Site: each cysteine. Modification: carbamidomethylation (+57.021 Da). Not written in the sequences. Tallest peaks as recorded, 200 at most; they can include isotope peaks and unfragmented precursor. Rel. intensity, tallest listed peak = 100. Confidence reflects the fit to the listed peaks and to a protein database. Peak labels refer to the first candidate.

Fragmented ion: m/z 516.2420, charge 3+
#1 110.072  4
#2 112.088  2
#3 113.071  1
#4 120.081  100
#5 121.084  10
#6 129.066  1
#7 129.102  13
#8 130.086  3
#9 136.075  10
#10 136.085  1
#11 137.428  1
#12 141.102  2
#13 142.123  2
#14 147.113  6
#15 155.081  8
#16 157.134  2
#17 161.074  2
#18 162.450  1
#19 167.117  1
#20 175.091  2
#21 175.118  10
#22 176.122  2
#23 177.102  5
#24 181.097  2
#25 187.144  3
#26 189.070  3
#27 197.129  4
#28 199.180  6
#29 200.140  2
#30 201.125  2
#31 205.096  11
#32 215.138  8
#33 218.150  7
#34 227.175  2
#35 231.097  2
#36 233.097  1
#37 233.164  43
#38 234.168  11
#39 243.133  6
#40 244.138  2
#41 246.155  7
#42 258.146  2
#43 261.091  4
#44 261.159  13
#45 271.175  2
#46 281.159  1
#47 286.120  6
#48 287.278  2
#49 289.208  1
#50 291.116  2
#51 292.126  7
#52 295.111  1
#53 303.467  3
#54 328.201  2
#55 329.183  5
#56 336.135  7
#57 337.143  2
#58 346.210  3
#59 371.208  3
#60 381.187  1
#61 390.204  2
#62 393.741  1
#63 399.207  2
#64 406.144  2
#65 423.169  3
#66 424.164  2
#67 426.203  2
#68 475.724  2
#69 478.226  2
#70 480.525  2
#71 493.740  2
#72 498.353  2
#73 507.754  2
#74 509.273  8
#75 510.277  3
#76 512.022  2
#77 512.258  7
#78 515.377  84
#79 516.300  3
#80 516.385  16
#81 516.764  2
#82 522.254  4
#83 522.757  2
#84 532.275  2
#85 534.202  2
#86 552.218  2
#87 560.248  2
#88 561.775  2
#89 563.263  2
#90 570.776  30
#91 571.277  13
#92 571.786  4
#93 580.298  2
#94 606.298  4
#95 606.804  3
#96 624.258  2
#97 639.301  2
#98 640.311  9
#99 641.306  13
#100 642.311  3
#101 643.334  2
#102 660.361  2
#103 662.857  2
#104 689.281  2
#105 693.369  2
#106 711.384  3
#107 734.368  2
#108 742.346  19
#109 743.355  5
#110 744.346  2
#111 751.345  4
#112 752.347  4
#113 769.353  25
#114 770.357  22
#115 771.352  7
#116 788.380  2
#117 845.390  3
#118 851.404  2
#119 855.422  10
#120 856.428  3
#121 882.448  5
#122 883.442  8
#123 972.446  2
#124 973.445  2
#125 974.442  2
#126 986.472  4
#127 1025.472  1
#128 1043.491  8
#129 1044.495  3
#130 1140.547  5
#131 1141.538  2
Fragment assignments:
- 175.118: y1
- 246.155: y2
- 512.258: y4
- 641.306: y5
- 742.346: y6
- 855.422: y7
- 986.472: y8
- 493.740: y8++
- 1043.491: y9
- 522.254: y9++
- 1140.547: y10
- 570.776: y10++
- 606.298: y11++
- 205.096: b2
- 336.135: b3
- 1025.472: y9-H2O
- 561.775: y10-H2O++
- 177.102: a2
- 155.081: int(PG)
- 161.074: int(GM-CO)
- 187.144: int(LT-CO)
- 189.070: int(GM)
- 197.129: int(LT-H2O)
- 215.138: int(LT)
- 231.097: int(TE)
- 286.120: int(PGM)
- 399.207: int(PGML)
- 110.072: Imm-H
- 112.088: Imm-R-NH3
- 120.081: Imm-F
- 121.084: Imm-F iso1
- 176.122: y1 iso1
- 522.757: y9++ iso1
- 571.277: y10++ iso1
- 606.804: y11++ iso1
- 642.311: y5 iso1
- 743.355: y6 iso1
- 856.428: y7 iso1
- 1044.495: y9 iso1
Ranking: {"FGMAPGMLTEHEAR": "secure"}
PTMs: none
Theoretical neutral mass: 1545.7068 Da
Error: -1.7 ppm
Intensity explained: 43%
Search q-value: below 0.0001
Taxon: Bacillus atrophaeus
Neutral mass: 1545.704 Da
Order not shown by the fragments: F1-G2, H11-E12

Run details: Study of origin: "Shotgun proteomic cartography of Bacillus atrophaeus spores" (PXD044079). Sampled organism(s): Bacillus atrophaeus ATCC 9372. The sample: strain: ATCC 9372; material: spores; extract: SDS-PAGE single band, trypsin digest. The digestion used trypsin. Instrument of acquisition: Q Exactive HF.